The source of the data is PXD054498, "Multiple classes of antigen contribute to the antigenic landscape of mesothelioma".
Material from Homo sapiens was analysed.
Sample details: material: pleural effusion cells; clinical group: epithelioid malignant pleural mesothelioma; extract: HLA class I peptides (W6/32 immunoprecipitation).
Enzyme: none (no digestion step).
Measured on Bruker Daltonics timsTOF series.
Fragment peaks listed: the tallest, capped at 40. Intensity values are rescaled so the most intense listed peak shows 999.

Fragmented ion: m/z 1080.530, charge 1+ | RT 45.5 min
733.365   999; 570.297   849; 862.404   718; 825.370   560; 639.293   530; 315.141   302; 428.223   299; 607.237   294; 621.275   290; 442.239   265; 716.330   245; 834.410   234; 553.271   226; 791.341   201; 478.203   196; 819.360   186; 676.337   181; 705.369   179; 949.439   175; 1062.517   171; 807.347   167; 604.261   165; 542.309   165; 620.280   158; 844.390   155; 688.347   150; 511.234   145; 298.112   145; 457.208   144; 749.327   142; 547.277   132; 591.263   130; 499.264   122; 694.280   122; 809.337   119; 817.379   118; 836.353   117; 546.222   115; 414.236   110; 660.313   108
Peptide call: AAIWQYESL
Chance of being right: 99%
Modifications: none
Molecular formula: C51H73N11O15
Monoisotopic mass: 1079.5288 Da
Explained intensity: 74%
Bonds covered: 6 of 8
Organism: Homo sapiens
What each peak is:
y4 511.234
y5 +Q 639.293
y6 +W 825.370
b4 442.239
b5 +Q 570.297
b6 +Y 733.365
b7 +E 862.404
b8 +S 949.439
y5-H2O 621.275
y6-H2O 807.347
b5-NH3 553.271
b6-NH3 716.330
b7-H2O 844.390
a5 542.309
a6 705.369
a7 834.410
p-H2O 1062.517
int. WQ 315.141
int. IWQ 428.223
int. WQY 478.203
int. AIWQ 499.264
int. WQYE 607.237